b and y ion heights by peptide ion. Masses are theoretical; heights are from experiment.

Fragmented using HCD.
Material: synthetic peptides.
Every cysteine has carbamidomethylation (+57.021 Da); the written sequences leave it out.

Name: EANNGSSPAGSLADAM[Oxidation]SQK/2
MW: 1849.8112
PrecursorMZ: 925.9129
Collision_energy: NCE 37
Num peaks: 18
147.113 21 y1
201.087 18 b2
275.171 20 y2
315.130 16 b3
362.203 79 y3
429.173 15 b4
486.194 26 b5
509.239 44 y4
580.276 80 y5
596.287 20 y12++
695.303 56 y6
766.340 79 y7
879.424 25 y8
966.456 15 y9
1023.478 59 y10
1094.515 33 y11
1191.567 100 y12
1278.599 28 y13

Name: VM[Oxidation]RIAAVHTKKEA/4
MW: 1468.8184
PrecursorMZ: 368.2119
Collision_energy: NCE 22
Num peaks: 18
258.652 2 b4++
288.671 4 y5++
294.170 1 b5++
298.837 1 b8+++
347.193 1 y3
357.201 6 y6++
403.212 1 b3
406.735 2 y7++
408.579 10 y11+++
442.253 12 y8++
457.591 100 y12+++
460.931 5 b12+++
475.287 2 y4
477.772 13 y9++
576.335 4 y5
658.370 3 b6
713.394 2 y6
757.439 2 b7

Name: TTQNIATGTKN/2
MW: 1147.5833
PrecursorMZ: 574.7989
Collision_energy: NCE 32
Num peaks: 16
133.061 10 y1
203.103 30 b2
261.156 31 y2
331.161 14 b3
362.203 9 y3
419.225 33 y4
445.204 21 b4
473.751 7 y9++
520.273 54 y5
524.275 3 y10++
558.288 21 b5
591.310 100 y6
704.394 31 y7
818.437 69 y8
946.495 51 y9
1047.543 6 y10

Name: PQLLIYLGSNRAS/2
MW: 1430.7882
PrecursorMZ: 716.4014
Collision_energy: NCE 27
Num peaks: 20
226.119 87 b2
333.188 2 y3
339.203 85 b3
447.231 4 y4
452.287 71 b4
534.263 11 y5
565.371 36 b5
591.284 62 y6
628.362 11 b11++
663.880 16 b12++
667.875 2 y12++
704.369 40 y7
728.434 21 b6
841.518 11 b7
867.432 100 y8
898.540 2 b8
980.516 63 y9
1093.600 43 y10
1206.684 47 y11
1334.743 4 y12

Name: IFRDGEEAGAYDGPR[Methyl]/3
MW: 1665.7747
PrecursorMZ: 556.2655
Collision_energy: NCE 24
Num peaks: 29
189.135 1 y1
261.160 2 b2
286.187 5 y2
311.153 36 y5++
343.209 60 y3
346.672 8 y6++
359.680 4 b6++
375.182 11 y7++
410.701 11 y8++
417.261 2 b3
424.201 26 b7++
458.236 72 y4
459.719 22 b8++
488.230 34 b9++
523.749 17 b10++
532.288 2 b4
605.280 7 b11++
621.299 100 y5
662.794 4 b12++
692.336 31 y6
703.818 10 y13++
718.352 19 b6
749.358 76 y7
777.353 12 y14++
820.395 17 y8
847.394 36 b7
918.432 29 b8
975.453 32 b9
1046.490 39 b10

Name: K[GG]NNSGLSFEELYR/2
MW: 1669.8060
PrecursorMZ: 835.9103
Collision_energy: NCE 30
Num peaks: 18
175.119 20 y1
338.182 23 y2
357.188 40 b2
451.266 23 y3
471.231 19 b3
558.263 14 b4
580.309 24 y4
615.284 6 b5
709.352 28 y5
728.369 14 b6
815.401 5 b7
856.420 37 y6
943.452 100 y7
1056.536 33 y8
1113.557 79 y9
1200.589 64 y10
1314.632 74 y11
1428.675 39 y12

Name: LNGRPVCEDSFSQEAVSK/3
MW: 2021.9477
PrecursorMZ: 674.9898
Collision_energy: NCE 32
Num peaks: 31
147.113 16 y1
228.134 19 b2
234.145 66 y2
319.193 5 b6++
333.213 24 y3
374.695 8 y7++
399.208 6 b7++
404.250 31 y4
441.257 17 b4
463.729 6 b8++
521.243 11 b9++
533.293 34 y5
564.759 13 b10++
637.378 27 b6
661.352 28 y6
681.809 3 b12++
745.838 2 b13++
748.384 100 y7
797.409 7 b7
810.360 5 b14++
895.452 36 y8
898.418 41 y16++
926.451 12 b8
955.439 49 y17++
982.484 29 y9
1041.478 30 b9
1097.511 18 y10
1128.510 22 b10
1226.554 7 y11
1275.579 5 b11
1362.611 2 b12

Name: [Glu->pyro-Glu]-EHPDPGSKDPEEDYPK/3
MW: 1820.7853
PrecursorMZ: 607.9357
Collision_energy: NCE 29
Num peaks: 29
147.113 3 y1
244.166 20 y2
249.098 77 b2
346.151 2 b3
407.229 13 y3
439.201 25 y7++
461.178 48 b4
473.207 20 b9++
496.714 4 y8++
522.256 4 y4
560.761 2 y9++
586.254 2 b11++
604.278 2 y10++
615.252 3 b6
632.788 3 y11++
650.776 2 b12++
651.298 6 y5
681.315 100 y12++
702.284 4 b7
708.289 9 b13++
738.828 4 y13++
780.341 3 y6
787.354 42 y14++
789.821 4 b14++
830.379 3 b8
877.394 30 y7
945.406 5 b9
992.421 8 y8
1120.516 1 y9

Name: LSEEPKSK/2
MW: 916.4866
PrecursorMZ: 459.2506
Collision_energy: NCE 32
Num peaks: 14
147.113 39 y1
201.123 30 b2
230.150 2 y4++
234.145 54 y2
330.166 2 b3
359.193 2 y6++
362.240 5 y3
386.198 2 b7++
402.709 17 y7++
459.293 77 y4
588.335 19 y5
717.378 44 y6
771.388 5 b7
804.410 100 y7

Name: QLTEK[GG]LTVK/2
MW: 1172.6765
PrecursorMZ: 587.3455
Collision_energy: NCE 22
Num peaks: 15
147.113 26 y1
242.150 35 b2
246.181 14 y2
343.198 7 b3
347.229 22 y3
416.250 5 y6++
460.313 20 y4
466.774 35 y7++
472.240 5 b4
523.316 6 y8++
702.451 27 y5
714.378 6 b5
831.493 24 y6
932.541 100 y7
1027.578 10 b8

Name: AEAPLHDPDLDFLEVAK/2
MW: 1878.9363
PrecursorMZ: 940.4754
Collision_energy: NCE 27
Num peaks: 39
147.113 12 y1
201.087 10 b2
218.150 27 y2
272.124 9 b3
317.218 19 y3
369.177 6 b4
446.261 13 y4
482.261 7 b5
559.345 4 y5
587.772 8 b11++
619.320 25 b6
661.307 15 b12++
699.849 37 y12++
706.413 17 y6
717.849 14 b13++
734.347 45 b7
756.391 3 y13++
782.370 24 b14++
804.917 100 y14++
821.440 3 y7
831.904 5 b15++
840.436 83 y15++
867.423 2 b16++
904.957 2 y16++
934.524 10 y8
946.427 8 b9
1049.551 3 y9
1059.510 5 b10
1146.604 74 y10
1174.537 17 b11
1261.631 31 y11
1321.606 10 b12
1398.690 17 y12
1434.690 5 b13
1511.774 4 y13
1563.733 14 b14
1608.827 4 y14
1662.801 8 b15
1733.838 4 b16

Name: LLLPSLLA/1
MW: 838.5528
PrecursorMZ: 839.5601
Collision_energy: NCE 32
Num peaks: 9
203.139 10 y2
227.175 65 b2
316.223 8 y3
340.259 19 b3
500.308 100 y5
524.344 45 b5
613.392 20 y6
637.428 26 b6
750.512 6 b7

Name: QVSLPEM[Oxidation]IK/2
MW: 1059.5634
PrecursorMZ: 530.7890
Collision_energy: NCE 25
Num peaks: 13
147.113 3 y1
228.134 20 b2
260.197 1 y2
315.166 4 b3
317.167 18 y5++
373.709 4 y6++
407.232 3 y3
428.250 1 b4
536.275 2 y4
633.328 100 y5
746.412 5 y6
833.444 41 y7
932.512 2 y8

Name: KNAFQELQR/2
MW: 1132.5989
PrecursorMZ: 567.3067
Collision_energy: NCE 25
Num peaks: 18
175.119 11 y1
243.145 8 b2
303.178 7 y2
314.182 8 b3
410.719 1 y6++
416.222 2 b7++
416.262 10 y3
461.251 5 b4
503.259 5 y8++
545.304 15 y4
589.309 3 b5
673.363 23 y5
718.352 4 b6
820.431 34 y6
831.436 3 b7
891.468 56 y7
959.495 5 b8
1005.511 100 y8